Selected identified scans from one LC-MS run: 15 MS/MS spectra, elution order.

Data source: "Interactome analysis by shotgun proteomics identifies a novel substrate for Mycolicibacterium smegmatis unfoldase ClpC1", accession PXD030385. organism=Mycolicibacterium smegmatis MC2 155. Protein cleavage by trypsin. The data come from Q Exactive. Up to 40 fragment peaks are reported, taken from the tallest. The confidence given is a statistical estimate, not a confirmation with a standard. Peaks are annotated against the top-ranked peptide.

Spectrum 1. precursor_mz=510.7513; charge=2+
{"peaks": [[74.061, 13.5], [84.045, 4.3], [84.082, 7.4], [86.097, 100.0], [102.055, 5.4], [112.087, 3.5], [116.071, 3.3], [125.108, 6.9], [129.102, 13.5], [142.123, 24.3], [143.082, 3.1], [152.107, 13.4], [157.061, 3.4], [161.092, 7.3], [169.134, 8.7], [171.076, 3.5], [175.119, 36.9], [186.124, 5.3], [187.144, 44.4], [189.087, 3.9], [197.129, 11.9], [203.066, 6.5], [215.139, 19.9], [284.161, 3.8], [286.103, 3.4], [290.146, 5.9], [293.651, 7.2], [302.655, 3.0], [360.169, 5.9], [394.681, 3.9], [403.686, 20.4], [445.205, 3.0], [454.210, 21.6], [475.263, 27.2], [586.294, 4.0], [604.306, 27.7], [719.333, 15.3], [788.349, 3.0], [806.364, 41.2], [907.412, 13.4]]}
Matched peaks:
175.12,y1 +R
290.15,y2 +D
475.26,y4 +GK
604.31,y5 +E
302.66,y5++
719.33,y6 +D
360.17,y6++
806.36,y7 +S
403.69,y7++
907.41,y8 +T
454.21,y8++
215.14,b2 +LT
586.29,y5-H2O
293.65,y5-H2O++
788.35,y7-H2O
394.68,y7-H2O++
445.21,y8-H2O++
197.13,b2-H2O
284.16,b3-H2O
187.14,a2
161.09,int. TS-CO
171.08,int. TS-H2O
186.12,int. GK
189.09,int. TS
203.07,int. SD
74.06,imm(T)
84.05,imm(E-H2O)
84.08,imm(K-NH3)
86.10,imm(L/I)
102.06,imm(E)
112.09,imm(R-NH3)
Putative IDs:
1. LTSDEGKDR, 99%
Calculated monoisotopic mass: 1019.4884 Da | Precursor error: -0.3 ppm | Protein: Homoserine dehydrogenase (MSMEG_4957, A0R221) | Location: 255-263 | Protein's organism: Mycolicibacterium smegmatis

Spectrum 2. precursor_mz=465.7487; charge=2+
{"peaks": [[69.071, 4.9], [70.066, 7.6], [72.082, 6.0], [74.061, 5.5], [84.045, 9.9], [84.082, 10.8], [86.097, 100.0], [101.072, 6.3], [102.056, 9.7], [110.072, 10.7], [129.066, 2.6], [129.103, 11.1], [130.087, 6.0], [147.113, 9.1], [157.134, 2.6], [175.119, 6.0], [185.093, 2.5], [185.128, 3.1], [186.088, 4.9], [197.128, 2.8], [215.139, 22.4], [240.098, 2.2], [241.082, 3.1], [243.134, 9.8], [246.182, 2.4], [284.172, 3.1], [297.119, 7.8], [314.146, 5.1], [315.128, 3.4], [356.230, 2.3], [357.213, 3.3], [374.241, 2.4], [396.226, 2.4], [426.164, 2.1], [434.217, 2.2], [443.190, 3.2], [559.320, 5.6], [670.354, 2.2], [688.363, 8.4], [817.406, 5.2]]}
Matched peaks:
147.11,y1 +K
246.18,y2 +V
374.24,y3 +Q
559.32,y5 +GQ
688.36,y6 +E
817.41,y7 +E
243.13,b2 +IE
129.10,y1-H2O
130.09,y1-NH3
356.23,y3-H2O
357.21,y3-NH3
670.35,y6-H2O
215.14,a2
186.09,int. GQ
297.12,int. EGQ-H2O
314.15,int. GQQ
315.13,int. EGQ
443.19,int. EGQQ
72.08,imm(V)
84.05,imm(E-H2O)
84.08,imm(K-NH3)
86.10,imm(L/I)
101.07,imm(Q)
102.06,imm(E)
Putative IDs:
1. IEEGQQVK, 99%
Calculated monoisotopic mass: 929.4818 Da | Precursor error: +1.1 ppm | Protein: ATP synthase subunit alpha (atpA, A0R202) | Location: 85-92 | Protein's organism: Mycolicibacterium smegmatis

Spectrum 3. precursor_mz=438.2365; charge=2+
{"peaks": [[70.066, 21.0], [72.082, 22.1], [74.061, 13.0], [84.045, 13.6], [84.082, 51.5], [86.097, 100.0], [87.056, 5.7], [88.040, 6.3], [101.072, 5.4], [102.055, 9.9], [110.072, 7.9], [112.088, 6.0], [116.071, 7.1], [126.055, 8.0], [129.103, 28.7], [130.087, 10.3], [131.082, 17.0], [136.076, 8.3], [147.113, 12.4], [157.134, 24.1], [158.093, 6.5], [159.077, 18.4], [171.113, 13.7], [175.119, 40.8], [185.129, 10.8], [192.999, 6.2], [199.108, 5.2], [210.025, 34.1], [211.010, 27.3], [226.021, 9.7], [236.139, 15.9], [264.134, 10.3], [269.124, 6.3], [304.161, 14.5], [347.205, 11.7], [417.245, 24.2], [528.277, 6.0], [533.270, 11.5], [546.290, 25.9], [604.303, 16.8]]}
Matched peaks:
175.12,y1 +R
347.21,y3 +AT
533.27,y5 +AD
604.30,y6 +A
159.08,b2 +SA
158.09,y1-NH3
131.08,a2
74.06,imm(T)
86.10,imm(L/I)
88.04,imm(D)
112.09,imm(R-NH3)
Putative IDs:
1. SALAADATR, 85%
2. SALESVNR, 5%
Different peptides fit this precursor.
Calculated monoisotopic mass: 874.4508 Da | Precursor error: +8.7 ppm | Protein: Uncharacterized protein (MSMEI_1209, I7F7X8) | Location: 977-985 | Protein's organism: Mycolicibacterium smegmatis

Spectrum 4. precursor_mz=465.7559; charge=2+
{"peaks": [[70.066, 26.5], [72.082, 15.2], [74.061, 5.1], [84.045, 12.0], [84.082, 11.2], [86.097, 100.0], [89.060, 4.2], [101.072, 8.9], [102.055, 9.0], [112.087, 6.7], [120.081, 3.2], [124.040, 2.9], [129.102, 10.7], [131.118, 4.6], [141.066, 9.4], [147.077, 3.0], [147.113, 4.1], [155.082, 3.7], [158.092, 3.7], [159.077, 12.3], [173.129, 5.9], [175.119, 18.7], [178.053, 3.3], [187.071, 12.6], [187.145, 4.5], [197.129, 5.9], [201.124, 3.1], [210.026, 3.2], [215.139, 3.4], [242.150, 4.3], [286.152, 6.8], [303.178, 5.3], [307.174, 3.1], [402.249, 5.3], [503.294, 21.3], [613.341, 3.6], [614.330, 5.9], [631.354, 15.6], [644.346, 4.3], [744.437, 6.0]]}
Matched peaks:
175.12,y1 +R
303.18,y2 +Q
402.25,y3 +V
503.29,y4 +T
631.35,y5 +Q
744.44,y6 +I
187.07,b2 +GE
158.09,y1-NH3
286.15,y2-NH3
613.34,y5-H2O
614.33,y5-NH3
307.17,y5-H2O++
159.08,a2
173.13,int. TV-CO
201.12,int. TV
242.15,int. IQ
72.08,imm(V)
74.06,imm(T)
84.05,imm(E-H2O)
86.10,imm(L/I)
101.07,imm(Q)
102.06,imm(E)
112.09,imm(R-NH3)
Putative IDs:
1. GEIQTVQR, 99%
Calculated monoisotopic mass: 929.4930 Da | Precursor error: +4.5 ppm | Protein: Chaperone protein DnaJ (dnaJ2, I7GCC0) | Location: 165-172 | Protein's organism: Mycolicibacterium smegmatis

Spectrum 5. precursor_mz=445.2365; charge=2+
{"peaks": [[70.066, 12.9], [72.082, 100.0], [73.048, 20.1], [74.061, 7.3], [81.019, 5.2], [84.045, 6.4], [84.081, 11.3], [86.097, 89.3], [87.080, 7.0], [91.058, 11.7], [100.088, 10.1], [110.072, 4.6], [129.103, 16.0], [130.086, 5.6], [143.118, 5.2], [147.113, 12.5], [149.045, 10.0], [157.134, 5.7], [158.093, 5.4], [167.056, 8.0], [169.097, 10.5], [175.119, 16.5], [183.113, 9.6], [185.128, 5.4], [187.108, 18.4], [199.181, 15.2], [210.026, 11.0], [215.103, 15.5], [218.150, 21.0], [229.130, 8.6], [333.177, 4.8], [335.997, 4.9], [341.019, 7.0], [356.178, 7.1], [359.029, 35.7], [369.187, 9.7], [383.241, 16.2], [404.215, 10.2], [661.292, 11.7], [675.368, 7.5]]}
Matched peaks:
147.11,y1 +K
218.15,y2 +A
333.18,y3 +D
404.22,y4 +A
675.37,y7 +SAI
215.10,b2 +VD
129.10,y1-H2O
130.09,y1-NH3
187.11,a2
157.13,int. AI-CO
185.13,int. AI
72.08,imm(V)
84.08,imm(K-NH3)
86.10,imm(L/I)
Putative IDs:
1. VDSAIADAK, 99%
Calculated monoisotopic mass: 888.4553 Da | Precursor error: +3.6 ppm | Protein: Chaperone protein DnaK (dnaK, A0QQC8) | Location: 547-555 | Protein's organism: Mycolicibacterium smegmatis

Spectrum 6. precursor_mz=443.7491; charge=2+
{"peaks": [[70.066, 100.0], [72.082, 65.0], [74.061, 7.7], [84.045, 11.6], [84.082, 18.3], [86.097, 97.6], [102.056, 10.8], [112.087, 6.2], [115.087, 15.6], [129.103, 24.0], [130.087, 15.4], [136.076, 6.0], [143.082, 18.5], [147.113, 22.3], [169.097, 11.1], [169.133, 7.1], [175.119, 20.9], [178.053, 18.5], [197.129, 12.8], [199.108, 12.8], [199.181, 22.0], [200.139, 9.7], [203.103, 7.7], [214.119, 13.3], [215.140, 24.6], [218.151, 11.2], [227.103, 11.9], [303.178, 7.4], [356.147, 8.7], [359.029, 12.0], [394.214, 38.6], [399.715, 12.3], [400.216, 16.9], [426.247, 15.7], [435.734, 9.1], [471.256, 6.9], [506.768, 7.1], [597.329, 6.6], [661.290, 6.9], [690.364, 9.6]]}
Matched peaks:
147.11,y1 +K
218.15,y2 +A
690.36,y6
394.21,y7++ +P
197.13,b2 +VP
129.10,y1-H2O
130.09,y1-NH3
200.14,y2-H2O
169.13,a2
199.11,int. PE-CO
215.14,int. TL
227.10,int. PE
356.15,int. PEE
70.07,imm(P)
72.08,imm(V)
74.06,imm(T)
84.05,imm(E-H2O)
84.08,imm(K-NH3)
86.10,imm(L/I)
102.06,imm(E)
Putative IDs:
1. VPEETLAK, 98%
Calculated monoisotopic mass: 885.4807 Da | Precursor error: +3.3 ppm | Protein: Chaperone protein DnaK (dnaK, A0QQC8) | Location: 539-546 | Protein's organism: Mycolicibacterium smegmatis

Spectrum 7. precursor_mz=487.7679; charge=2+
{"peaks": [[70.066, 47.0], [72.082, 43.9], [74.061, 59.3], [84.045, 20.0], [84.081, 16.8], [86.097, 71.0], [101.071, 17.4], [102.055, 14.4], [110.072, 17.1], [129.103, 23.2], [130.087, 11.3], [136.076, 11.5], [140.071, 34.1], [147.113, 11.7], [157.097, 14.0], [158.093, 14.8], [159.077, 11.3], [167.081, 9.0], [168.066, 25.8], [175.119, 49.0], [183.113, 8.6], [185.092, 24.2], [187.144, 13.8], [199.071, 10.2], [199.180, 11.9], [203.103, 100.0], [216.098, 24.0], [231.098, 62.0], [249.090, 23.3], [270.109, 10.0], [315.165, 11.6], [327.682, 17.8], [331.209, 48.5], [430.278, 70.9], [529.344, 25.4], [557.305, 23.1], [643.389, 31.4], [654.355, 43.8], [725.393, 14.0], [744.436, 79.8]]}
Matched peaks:
175.12,y1 +R
331.21,y3 +GV
430.28,y4 +V
529.34,y5 +V
643.39,y6 +N
744.44,y7 +T
231.10,b2 +TE
158.09,y1-NH3
74.06,a1
203.10,a2
129.10,int. VG-CO
157.10,int. VG
216.10,int. TN
315.17,int. TNV
72.08,imm(V)
84.05,imm(E-H2O)
102.06,imm(E)
Putative IDs:
1. TETNVVGVR, 99%
Calculated monoisotopic mass: 973.5193 Da | Precursor error: +2.0 ppm | Protein: Cytochrome bc1 complex cytochrome b subunit (MSMEG_4263, A0R052) | Location: 244-252 | Protein's organism: Mycolicibacterium smegmatis

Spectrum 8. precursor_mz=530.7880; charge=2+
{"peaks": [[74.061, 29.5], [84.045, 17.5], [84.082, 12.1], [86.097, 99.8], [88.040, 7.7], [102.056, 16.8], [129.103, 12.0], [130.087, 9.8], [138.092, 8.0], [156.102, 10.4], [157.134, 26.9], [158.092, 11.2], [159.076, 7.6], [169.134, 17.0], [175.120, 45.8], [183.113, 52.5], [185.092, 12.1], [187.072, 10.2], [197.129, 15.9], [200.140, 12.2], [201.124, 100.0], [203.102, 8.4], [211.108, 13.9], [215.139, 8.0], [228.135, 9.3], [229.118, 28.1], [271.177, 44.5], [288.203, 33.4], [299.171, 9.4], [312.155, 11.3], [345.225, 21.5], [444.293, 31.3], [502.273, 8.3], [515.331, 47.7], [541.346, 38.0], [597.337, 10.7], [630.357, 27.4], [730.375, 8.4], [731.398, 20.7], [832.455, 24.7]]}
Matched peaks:
175.12,y1 +R
288.20,y2 +L
444.29,y4 +GV
515.33,y5 +A
630.36,y6 +D
731.40,y7 +T
832.46,y8 +T
229.12,b2 +EV
158.09,y1-NH3
271.18,y2-NH3
211.11,b2-H2O
312.16,b3-H2O
102.06,a1
201.12,a2
159.08,int. DA-CO
185.09,int. TT-H2O
187.07,int. DA
203.10,int. TT
228.14,int. AGV
74.06,imm(T)
84.05,imm(E-H2O)
86.10,imm(L/I)
88.04,imm(D)
Putative IDs:
1. EVTTDAGVLR, 99%
Calculated monoisotopic mass: 1059.5560 Da | Precursor error: +5.1 ppm

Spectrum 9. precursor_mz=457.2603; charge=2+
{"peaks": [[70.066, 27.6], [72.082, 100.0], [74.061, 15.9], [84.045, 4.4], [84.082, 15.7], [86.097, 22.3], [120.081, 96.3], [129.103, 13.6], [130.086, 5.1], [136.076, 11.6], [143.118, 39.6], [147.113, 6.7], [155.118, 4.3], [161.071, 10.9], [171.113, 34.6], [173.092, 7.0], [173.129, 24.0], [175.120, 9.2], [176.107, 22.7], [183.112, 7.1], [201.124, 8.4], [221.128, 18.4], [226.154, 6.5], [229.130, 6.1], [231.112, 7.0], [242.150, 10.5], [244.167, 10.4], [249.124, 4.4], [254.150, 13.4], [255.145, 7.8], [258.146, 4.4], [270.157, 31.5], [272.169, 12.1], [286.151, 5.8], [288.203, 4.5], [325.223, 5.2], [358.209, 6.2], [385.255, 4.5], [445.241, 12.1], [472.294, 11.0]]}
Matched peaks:
175.12,y1 +R
272.17,y2 +P
385.26,y3 +L
171.11,b2 +VA
255.15,y2-NH3
143.12,a2
258.15,a3
70.07,imm(P)
72.08,imm(V)
86.10,imm(L/I)
Putative IDs:
1. VADGSVLPR, 95%
Calculated monoisotopic mass: 912.5029 Da | Precursor error: +3.5 ppm | Protein: Choline dehydrogenase (MSMEG_3431, A0QXU7) | Location: 57-65 | Protein's organism: Mycolicibacterium smegmatis

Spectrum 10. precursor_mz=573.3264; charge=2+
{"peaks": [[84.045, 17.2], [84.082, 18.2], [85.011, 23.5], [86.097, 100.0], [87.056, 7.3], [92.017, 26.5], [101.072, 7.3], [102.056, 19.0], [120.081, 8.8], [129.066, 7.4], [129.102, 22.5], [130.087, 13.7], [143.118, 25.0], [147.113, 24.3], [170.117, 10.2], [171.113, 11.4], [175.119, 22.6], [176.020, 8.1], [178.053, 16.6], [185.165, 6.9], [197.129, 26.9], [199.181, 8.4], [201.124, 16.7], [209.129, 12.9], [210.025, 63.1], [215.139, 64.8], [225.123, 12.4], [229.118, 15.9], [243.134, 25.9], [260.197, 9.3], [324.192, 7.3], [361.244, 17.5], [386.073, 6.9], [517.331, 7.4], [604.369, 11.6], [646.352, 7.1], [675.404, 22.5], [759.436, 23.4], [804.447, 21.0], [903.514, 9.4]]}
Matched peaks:
147.11,y1 +K
260.20,y2 +L
361.24,y3 +T
517.33,y5 +GV
604.37,y6 +S
675.40,y7 +A
804.45,y8 +E
903.51,y9 +V
243.13,b2 +EL
129.10,y1-H2O
130.09,y1-NH3
225.12,b2-H2O
324.19,b3-H2O
102.06,a1
215.14,a2
201.12,int. VT
229.12,int. VE
84.05,imm(E-H2O)
84.08,imm(K-NH3)
86.10,imm(L/I)
Putative IDs:
1. ELVEASGVTLK, 99%
Calculated monoisotopic mass: 1144.6340 Da | Precursor error: +3.7 ppm | Protein: Iron-sulfur-binding reductase (MSMEI_0673, I7FE09) | Location: 651-661 | Protein's organism: Mycolicibacterium smegmatis

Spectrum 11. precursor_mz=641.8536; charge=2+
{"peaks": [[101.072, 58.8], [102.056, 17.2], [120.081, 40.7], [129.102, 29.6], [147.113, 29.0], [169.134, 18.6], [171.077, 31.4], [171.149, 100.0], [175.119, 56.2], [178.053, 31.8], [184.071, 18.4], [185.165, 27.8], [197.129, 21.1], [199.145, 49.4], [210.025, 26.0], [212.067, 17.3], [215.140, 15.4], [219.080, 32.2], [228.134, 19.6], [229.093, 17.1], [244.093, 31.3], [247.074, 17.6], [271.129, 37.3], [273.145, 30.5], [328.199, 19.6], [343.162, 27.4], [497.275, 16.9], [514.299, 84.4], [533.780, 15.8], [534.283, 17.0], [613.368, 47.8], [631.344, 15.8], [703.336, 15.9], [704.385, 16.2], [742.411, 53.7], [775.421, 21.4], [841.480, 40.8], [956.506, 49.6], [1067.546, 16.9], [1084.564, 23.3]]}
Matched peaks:
175.12,y1 +R
514.30,y4 +PIE
613.37,y5 +V
742.41,y6 +E
841.48,y7 +V
956.51,y8 +D
1084.56,y9 +Q
199.15,b2 +VV
497.28,y4-NH3
1067.55,y9-NH3
533.78,y9-H2O++
171.15,a2
169.13,int. VP-CO
197.13,int. VP
228.13,int. VQ
244.09,int. QD
343.16,int. VQD
101.07,imm(Q)
102.06,imm(E)
534.28,y9-H2O++ isotope
Putative IDs:
1. VVQDVEVPIER, 99%
Calculated monoisotopic mass: 1281.6929 Da | Precursor error: -0.2 ppm | Protein: Delta(24)-sterol reductase (MSMEG_6283, A0R5R4) | Location: 332-342 | Protein's organism: Mycolicibacterium smegmatis

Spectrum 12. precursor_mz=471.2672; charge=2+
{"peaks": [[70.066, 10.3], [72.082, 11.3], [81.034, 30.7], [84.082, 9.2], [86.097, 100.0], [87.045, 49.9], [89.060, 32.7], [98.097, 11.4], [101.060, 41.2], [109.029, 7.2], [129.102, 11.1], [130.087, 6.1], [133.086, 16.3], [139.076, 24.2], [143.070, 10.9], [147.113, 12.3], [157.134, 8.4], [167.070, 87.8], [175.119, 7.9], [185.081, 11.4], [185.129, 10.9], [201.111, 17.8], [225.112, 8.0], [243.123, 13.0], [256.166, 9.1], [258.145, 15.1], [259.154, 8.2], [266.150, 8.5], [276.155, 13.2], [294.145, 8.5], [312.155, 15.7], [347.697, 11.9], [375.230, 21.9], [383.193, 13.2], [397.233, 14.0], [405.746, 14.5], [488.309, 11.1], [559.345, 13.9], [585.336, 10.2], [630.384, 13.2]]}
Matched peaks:
147.11,y1 +K
276.16,y2 +E
488.31,y4 +LV
559.35,y5 +A
630.38,y6 +A
312.16,b3 +[Gln->pyro-Glu]-QSL
383.19,b4 +A
129.10,y1-H2O
130.09,y1-NH3
258.15,y2-H2O
294.15,b3-H2O
256.17,int. LAA
72.08,imm(V)
84.08,imm(K-NH3)
86.10,imm(L/I)
Putative IDs:
1. [Gln->pyro-Glu]-QSLAALVEK, 90%
Calculated monoisotopic mass: 940.5229 Da | Precursor error: -3.3 ppm | Protein: ATP synthase subunit b-delta (atpFH, A0R203) | Location: 178-186 | Protein's organism: Mycolicibacterium smegmatis

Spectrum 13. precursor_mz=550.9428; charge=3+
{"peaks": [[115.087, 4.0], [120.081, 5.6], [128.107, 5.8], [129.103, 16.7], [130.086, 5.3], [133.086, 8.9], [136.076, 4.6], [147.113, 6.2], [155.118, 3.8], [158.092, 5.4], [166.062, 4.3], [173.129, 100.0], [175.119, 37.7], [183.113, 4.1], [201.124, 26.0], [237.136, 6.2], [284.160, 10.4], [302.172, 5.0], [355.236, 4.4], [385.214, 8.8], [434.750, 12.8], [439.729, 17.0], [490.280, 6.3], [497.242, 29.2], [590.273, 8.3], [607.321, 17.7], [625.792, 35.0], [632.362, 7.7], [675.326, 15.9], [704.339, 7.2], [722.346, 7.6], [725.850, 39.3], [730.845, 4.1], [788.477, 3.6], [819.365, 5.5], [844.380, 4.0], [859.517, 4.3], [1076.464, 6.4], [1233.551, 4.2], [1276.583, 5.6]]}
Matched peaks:
175.12,y1 +R
607.32,y5
722.35,y6 +D
439.73,y7++ +R
497.24,y8++ +D
590.27,y10++ +AD
625.79,y11++ +A
675.33,y12++ +V
725.85,y13++ +T
201.12,b2 +SL
302.17,b3 +T
158.09,y1-NH3
704.34,y6-H2O
1233.55,y11-NH3
183.11,b2-H2O
284.16,b3-H2O
173.13,a2
120.08,imm(F)
Putative IDs:
1. SLTVAADDRDGFLDR, 99%
Calculated monoisotopic mass: 1649.8009 Da | Precursor error: +3.4 ppm | Protein: 5-oxoprolinase (ATP-hydrolyzing) (MSMEI_3879, I7G417) | Location: 310-324 | Protein's organism: Mycolicibacterium smegmatis

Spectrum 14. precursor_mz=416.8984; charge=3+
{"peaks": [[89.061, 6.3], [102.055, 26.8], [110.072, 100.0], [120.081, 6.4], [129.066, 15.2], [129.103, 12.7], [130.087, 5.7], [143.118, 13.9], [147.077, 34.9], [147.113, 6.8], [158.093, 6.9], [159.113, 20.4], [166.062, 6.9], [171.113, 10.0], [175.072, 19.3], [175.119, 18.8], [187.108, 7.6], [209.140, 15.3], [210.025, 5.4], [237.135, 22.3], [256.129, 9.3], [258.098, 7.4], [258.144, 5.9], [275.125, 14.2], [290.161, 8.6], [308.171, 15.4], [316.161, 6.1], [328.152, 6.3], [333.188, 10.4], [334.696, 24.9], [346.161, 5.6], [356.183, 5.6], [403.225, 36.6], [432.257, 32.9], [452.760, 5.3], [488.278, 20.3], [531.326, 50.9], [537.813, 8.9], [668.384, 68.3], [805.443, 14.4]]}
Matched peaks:
175.12,y1 +R
333.19,y3 +TG
432.26,y4 +V
531.33,y5 +V
668.38,y6 +H
334.70,y6++
805.44,y7 +H
403.23,y7++
452.76,y8++ +V
488.28,y9++ +A
537.81,y10++ +V
175.07,b2 +SS
158.09,y1-NH3
316.16,y3-NH3
256.13,b3-H2O
147.08,a2
143.12,int. VA-CO
159.11,int. SV-CO
171.11,int. VA
187.11,int. SV
209.14,int. VH-CO
237.14,int. VH
258.14,int. SVA
275.13,int. HH
308.17,int. AVH
110.07,imm(H)
Putative IDs:
1. SSVAVHHVVTGR, 99%
Calculated monoisotopic mass: 1247.6735 Da | Precursor error: -0.1 ppm

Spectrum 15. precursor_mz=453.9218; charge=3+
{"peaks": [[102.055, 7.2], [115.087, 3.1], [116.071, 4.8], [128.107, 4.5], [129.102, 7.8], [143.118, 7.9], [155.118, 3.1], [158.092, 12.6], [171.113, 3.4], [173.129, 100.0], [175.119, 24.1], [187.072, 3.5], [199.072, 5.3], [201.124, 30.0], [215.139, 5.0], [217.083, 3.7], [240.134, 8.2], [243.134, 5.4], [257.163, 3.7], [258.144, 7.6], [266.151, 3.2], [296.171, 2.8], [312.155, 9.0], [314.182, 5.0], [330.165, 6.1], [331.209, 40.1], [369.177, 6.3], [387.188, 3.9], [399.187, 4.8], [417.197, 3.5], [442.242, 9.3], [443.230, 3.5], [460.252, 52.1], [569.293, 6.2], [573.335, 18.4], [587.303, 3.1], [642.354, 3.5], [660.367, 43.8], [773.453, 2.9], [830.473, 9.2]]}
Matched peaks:
175.12,y1 +R
331.21,y3 +GV
460.25,y4 +E
573.34,y5 +L
660.37,y6 +S
773.45,y7 +I
830.47,y8 +G
201.12,b2 +SL
330.17,b3 +E
417.20,b4 +S
587.30,b6 +LG
158.09,y1-NH3
257.16,y2-NH3
314.18,y3-NH3
442.24,y4-H2O
642.35,y6-H2O
312.16,b3-H2O
399.19,b4-H2O
569.29,b6-H2O
173.13,a2
143.12,int. LG-CO
171.11,int. LG
187.07,int. EG
199.07,int. ES-H2O
215.14,int. LE-CO
217.08,int. ES
240.13,int. SLG-H2O
243.13,int. LE
258.14,int. SLG
387.19,int. ESLG
102.06,imm(E)
Putative IDs:
1. SLESLGISLEGVR, 99%
Calculated monoisotopic mass: 1358.7405 Da | Precursor error: +2.2 ppm | Protein: ATP-dependent Clp protease ATP-binding subunit ClpC1 (clpC1, A0R574) | Location: 48-60 | Protein's organism: Mycolicibacterium smegmatis